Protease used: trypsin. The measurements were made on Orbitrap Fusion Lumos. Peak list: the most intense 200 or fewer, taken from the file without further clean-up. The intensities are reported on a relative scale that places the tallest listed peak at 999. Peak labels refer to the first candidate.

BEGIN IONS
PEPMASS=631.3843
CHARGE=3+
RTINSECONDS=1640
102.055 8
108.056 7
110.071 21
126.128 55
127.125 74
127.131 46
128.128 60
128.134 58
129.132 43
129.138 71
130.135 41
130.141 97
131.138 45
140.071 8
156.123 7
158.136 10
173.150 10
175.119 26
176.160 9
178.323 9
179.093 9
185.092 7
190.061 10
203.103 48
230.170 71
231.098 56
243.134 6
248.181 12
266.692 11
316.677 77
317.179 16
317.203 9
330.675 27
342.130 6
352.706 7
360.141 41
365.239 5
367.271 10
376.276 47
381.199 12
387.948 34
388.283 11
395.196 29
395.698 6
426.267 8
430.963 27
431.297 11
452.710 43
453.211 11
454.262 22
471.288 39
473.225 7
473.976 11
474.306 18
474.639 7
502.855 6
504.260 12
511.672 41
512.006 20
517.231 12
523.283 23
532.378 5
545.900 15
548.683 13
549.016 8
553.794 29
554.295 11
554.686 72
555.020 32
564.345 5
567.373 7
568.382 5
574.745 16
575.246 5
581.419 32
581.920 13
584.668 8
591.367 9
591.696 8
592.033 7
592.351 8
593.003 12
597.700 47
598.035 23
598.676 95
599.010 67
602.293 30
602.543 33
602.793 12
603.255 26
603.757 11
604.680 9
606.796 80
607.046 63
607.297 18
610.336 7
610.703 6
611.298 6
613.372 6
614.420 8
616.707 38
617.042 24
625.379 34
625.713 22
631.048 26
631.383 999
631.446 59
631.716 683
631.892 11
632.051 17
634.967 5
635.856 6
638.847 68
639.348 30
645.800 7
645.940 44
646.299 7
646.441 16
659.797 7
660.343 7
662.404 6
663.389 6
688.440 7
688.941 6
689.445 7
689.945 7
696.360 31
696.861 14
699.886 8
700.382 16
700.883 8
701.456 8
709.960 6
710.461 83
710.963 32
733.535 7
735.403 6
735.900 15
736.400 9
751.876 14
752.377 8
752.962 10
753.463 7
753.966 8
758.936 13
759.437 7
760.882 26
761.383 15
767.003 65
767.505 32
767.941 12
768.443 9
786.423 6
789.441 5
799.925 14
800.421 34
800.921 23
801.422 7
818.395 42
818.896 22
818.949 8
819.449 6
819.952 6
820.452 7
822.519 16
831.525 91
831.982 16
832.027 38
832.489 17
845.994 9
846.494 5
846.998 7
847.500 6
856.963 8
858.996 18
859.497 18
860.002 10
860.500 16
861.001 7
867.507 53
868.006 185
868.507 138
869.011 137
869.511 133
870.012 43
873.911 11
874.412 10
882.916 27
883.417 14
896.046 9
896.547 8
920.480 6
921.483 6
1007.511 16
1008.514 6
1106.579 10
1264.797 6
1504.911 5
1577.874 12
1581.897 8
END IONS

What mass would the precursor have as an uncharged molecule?
Neutral mass = 3 × (m/z − 1.00728) = 1891.131 Da.

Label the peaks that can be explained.
631.383,precursor+++
631.716,precursor+++ M+1
130.141,reporter
831.525,y8++
710.461,y6++
127.125,reporter
554.686,y8+++
230.170,cleaved tag
129.138,reporter
767.003,y7++
128.128,reporter
128.134,reporter
231.098,b2+
126.128,reporter
203.103,a2+
376.276,y1+
597.700,y9+++
127.131,reporter
131.138,reporter
645.940,y5++
129.132,reporter
511.672,y7+++
360.141,b3+
130.135,reporter
832.027,y8++ M+1
625.379,precursor-H2O+++
555.020,y8+++ M+1
710.963,y6++ M+1
767.505,y7++ M+1
581.419,y4++
598.035,y9+++ M+1
625.713,precursor-H2O+++ M+1
512.006,y7+++ M+1
632.051,precursor+++ M+2
646.441,y5++ M+1
822.519,y8-H2O++
545.900,y3++
581.920,y4++ M+1
758.936,b9++
367.271,y2++
896.046,y9++
102.055,immonium E
701.456,y6-H2O++
896.547,y9++ M+1
733.535,y2+
759.437,b9++ M+1
473.225,b4+
342.130,b3-H2O+

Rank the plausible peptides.
TEELEEAK(+229.16)K(+229.16)K(+229.16)
Est. probability: 99%